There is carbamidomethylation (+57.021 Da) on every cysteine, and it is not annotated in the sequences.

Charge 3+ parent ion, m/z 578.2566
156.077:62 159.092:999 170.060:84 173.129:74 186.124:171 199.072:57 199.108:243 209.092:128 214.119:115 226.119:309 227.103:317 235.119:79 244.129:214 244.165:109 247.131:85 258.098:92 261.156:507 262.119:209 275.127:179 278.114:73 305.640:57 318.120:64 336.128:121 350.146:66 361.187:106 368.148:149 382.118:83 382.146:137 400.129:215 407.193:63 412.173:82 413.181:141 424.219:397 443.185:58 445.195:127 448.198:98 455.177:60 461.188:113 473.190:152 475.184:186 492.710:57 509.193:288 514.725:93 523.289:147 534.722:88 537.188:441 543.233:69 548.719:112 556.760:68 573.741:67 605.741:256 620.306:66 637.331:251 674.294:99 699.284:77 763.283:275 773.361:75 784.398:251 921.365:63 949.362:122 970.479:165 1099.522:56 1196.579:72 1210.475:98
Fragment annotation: [(159.092, "immonium W"), (186.124, "int(NV-CO)"), (199.072, "b2-CH4SO"), (199.108, "int(PE-CO)"), (209.092, "int(PE-H2O)"), (214.119, "int(NV)"), (227.103, "int(PE)"), (235.119, "int(HP)"), (244.129, "y2-NH3"), (247.131, "int(HH-CO)"), (261.156, "y2"), (262.119, "int(FN)"), (275.127, "int(HH)"), (278.114, "int(YN)"), (336.128, "b3-CH4SO"), (361.187, "int(FNV)"), (382.118, "b3-H2O"), (382.146, "b6++"), (400.129, "b3"), (407.193, "y3-NH3"), (413.181, "int(PEW)"), (424.219, "y3"), (448.198, "int(WFN)"), (473.190, "b4-CH4SO"), (475.184, "b7++"), (509.193, "a4"), (523.289, "y4"), (537.188, "b4"), (548.719, "b8++"), (605.741, "b9++"), (620.306, "y5-NH3"), (637.331, "y5"), (674.294, "int(PEWFN)"), (699.284, "b6-CH4SO"), (763.283, "b6"), (773.361, "int(PEWFNV)"), (784.398, "y6"), (921.365, "a7"), (949.362, "b7"), (970.479, "y7"), (1099.522, "y8"), (1196.579, "y9"), (1210.475, "b9")]
Match: M[Oxidation]N[Deamidated]HHPEWFNVYNK
How sure: 0.95
Lower-ranked matches: nothing close
Mods: oxidation on M1 and deamidation on N2; Calculated mass: 1731.7464 Da; Error: +0.9 ppm; Explained intensity: 80%; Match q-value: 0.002; Precursor neutral mass: 1731.748 Da

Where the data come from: Enzymatic digestion was performed using trypsin. Instrument: Orbitrap Exploris 480; fragmentation: HCD.